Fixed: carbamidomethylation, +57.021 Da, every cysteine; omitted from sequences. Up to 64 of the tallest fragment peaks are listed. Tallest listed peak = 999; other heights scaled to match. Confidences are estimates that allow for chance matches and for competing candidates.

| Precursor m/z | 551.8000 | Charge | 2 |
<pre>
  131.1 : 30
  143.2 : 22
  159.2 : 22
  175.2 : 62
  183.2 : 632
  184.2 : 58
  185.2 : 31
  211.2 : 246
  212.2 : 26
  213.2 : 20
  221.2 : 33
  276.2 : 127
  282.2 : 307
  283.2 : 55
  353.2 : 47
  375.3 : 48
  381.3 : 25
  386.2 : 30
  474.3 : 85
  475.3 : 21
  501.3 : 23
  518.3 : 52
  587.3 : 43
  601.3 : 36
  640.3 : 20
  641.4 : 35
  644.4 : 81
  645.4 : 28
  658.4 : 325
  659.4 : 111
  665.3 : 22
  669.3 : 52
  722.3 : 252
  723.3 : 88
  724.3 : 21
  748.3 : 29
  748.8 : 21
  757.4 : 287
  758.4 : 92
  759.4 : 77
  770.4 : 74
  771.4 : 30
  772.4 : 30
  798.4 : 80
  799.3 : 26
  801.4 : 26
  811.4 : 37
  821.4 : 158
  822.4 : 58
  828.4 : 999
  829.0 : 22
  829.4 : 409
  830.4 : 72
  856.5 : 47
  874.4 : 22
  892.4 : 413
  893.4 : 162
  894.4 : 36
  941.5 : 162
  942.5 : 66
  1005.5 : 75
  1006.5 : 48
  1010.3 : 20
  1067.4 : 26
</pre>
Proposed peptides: {"PIAVGM(ox)IETR": "confident, 99%"}
Modified residues: oxidation on M6
Chemical formula: C47H83N13O15S
Monoisotopic mass: 1101.5852 Da
Protein match: Carboxysome shell protein CcmK (ccmK, Q10XY0)
Protein positions: 2-11
Protein's organism: Trichodesmium erythraeum
Measured neutral mass: 1101.585 Da
Labelled peaks: 175.2 y1 +R, 276.2 y2 +T, 518.3 y4 +IE, 665.3 y5 +M(ox), 722.3 y6 +G, 821.4 y7 +V, 892.4 y8 +A, 1005.5 y9 +I, 211.2 b2 +PI, 282.2 b3 +A, 381.3 b4 +V, 501.3 y4-NH3, 874.4 y8-H2O, 183.2 a2, 353.2 a4, 723.3 y6 isotope, 822.4 y7 isotope, 893.4 y8 isotope, 1006.5 y9 isotope

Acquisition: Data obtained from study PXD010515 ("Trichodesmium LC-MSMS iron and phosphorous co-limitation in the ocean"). The sample was taken from Trichodesmium erythraeum IMS101. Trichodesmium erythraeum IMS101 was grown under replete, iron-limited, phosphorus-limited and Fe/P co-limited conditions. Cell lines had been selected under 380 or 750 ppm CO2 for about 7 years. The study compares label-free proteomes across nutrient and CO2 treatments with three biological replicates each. Sample details: strain: IMS101. Proteins were cut into peptides with trypsin. Measurements were performed with Orbitrap Fusion as the instrument. MS2 resolution: low (0.5 m/z tolerance).